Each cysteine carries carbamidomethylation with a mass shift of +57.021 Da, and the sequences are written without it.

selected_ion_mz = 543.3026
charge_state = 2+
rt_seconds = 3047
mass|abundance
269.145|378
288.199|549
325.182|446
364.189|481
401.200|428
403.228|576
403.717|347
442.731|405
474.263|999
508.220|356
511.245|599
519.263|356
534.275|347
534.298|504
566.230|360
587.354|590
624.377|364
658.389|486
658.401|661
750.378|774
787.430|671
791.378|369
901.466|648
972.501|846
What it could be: {"IANEALADIR": "almost certain"}
PTMs: none | Calculated mass: 1084.5877 Da | Bonds covered: 8 of 9 | Precursor neutral mass: 1084.591 Da
Marked peaks:
mz,ion
288.199,y2
403.228,y3
442.731,y8-NH3(2+)
474.263,y4
534.298,p-H2O(2+)
587.354,y5
658.389,y6
787.430,y7
901.466,y8
972.501,y9

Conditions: The proteins underwent trypsin digestion. Which instrument? timsTOF HT.